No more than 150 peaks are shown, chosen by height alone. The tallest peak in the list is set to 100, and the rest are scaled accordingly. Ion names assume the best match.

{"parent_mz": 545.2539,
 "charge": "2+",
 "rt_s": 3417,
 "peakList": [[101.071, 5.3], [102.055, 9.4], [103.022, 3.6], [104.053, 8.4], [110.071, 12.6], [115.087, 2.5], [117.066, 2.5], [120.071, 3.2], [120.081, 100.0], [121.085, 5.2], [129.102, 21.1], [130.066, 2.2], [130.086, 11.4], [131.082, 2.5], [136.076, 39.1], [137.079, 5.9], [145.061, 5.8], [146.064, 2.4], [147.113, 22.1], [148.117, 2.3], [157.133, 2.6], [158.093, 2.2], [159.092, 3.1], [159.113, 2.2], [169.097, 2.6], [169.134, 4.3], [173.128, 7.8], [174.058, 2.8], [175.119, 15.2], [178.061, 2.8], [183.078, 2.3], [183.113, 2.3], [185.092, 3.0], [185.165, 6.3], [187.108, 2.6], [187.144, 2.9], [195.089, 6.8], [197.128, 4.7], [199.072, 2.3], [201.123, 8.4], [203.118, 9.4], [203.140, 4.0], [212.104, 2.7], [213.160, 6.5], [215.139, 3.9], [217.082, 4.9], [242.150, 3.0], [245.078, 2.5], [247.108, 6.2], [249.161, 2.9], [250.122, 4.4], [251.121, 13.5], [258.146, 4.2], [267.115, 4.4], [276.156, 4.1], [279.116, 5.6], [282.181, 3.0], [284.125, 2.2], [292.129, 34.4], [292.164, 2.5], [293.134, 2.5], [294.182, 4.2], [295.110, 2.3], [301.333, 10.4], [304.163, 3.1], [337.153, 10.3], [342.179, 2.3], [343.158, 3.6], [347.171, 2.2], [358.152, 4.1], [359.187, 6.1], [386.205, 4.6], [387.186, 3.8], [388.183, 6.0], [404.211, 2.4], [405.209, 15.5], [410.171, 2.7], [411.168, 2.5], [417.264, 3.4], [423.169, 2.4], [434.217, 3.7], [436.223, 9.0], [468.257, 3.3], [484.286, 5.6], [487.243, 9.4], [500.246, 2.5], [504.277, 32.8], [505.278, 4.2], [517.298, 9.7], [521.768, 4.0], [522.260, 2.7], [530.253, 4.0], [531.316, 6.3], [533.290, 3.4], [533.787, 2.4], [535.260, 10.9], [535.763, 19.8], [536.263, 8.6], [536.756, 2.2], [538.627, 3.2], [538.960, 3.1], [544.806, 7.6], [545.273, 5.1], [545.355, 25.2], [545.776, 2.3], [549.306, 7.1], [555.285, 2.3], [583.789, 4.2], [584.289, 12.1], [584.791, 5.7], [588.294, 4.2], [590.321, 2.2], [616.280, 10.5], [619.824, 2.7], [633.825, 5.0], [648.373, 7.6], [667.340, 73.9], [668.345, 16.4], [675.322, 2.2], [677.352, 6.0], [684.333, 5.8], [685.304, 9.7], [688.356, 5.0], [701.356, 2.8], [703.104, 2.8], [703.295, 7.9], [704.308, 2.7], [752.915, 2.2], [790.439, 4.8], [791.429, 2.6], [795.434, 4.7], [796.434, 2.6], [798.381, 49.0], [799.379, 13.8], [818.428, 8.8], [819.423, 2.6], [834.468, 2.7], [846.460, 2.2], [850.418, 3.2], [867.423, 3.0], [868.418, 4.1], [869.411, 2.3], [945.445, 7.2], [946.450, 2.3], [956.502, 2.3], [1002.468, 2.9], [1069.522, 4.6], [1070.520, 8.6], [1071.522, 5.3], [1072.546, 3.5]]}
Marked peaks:
- E immonium, 102.055
- M immonium, 104.053
- a(2), 117.066
- F immonium, 120.081
- F immonium 13C, 121.085
- Y immonium, 136.076
- Y immonium 13C, 137.079
- b(2), 145.061
- y(1)-NH3, 158.093
- internal-VT-CO, 173.128
- y(1), 175.119
- internal-VT-H2O, 183.113
- internal-VT, 201.123
- internal-FM-CO, 251.121
- internal-MY-CO, 267.115
- internal-FM, 279.116
- b(3), 292.129
- b(3) 13C, 293.134
- internal-MY, 295.110
- y(2), 304.163
- y(3)-NH3, 388.183
- y(3), 405.209
- b(4), 423.169
- y(4), 504.277
- y(4) 13C, 505.278
- y(5), 667.340
- y(5) 13C, 668.345
- b(6), 685.304
- y(6), 798.381
- y(6) 13C, 799.379
- y(7), 945.445
- y(7) 13C, 946.450
- y(8), 1002.468
What it could be:
1. SGFMYVTER [0.99]
Modified residues: none; Chemical formula: C48H72N12O15S; Calculated mass: 1088.4961 Da; Precursor mass error: -2.6 ppm; Backbone bonds with an ion: 8 of 8; From protein: 480-kDa ankyrinG (Ank3, W6PPR4); Residues: 2885-2893; Species: Mus musculus; Order not fixed by the main ion series: none

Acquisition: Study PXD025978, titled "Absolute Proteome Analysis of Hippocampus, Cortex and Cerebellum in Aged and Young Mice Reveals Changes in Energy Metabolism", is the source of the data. The origin of the sample is Mus musculus. Conditions of this sample: strain: C57BL/10J; extract: SDS lysate, MED FASP LysC and trypsin digest. Proteolytic enzyme: trypsin. Mass spectrometer: Q Exactive HF. Fragmentation method: HCD.